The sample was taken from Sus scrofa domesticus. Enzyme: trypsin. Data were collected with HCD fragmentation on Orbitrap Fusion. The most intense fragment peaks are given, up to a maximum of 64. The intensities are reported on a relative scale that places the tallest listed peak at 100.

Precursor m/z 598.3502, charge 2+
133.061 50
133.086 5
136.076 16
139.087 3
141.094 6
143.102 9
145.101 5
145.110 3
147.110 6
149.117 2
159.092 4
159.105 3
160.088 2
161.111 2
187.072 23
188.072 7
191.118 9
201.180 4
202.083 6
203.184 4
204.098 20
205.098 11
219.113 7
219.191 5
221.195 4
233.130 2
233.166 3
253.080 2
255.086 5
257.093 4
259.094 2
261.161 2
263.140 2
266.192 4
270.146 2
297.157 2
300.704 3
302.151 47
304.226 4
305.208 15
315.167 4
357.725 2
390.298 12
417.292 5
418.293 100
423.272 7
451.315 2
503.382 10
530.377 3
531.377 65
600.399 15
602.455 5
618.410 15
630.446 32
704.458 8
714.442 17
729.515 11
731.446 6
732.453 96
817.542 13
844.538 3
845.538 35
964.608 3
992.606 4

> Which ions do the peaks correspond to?
b1	418.293
b4	732.453
b2	531.377
y1	133.061
b5	845.538
y2-NH3	187.072
y2	204.098
b4-H2O	714.442
b3	618.410
b3-H2O	600.399
a5	817.542
a1	390.298
a2	503.382
int(FA-CO)	191.118
a4	704.458
int(FA)	219.113
int(SN)	202.083
int(LSN)	315.167
b6	992.606
int(LF-CO)	233.166
a6	964.608
int(LSN-H2O)	297.157
int(LF)	261.161

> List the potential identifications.
#1 (+304.21)-LLSNLFAN (confidence 99%)

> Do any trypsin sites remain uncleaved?
No.

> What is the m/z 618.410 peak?
Peak at m/z 618.410, assigned b3: the first 3 residues (LLS), charge 1+.

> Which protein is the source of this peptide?
Myosin-7 (MYH7, P79293), residues 616 to 623; it is shared, with other genes numbering 15.

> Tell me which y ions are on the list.
y1 and y2.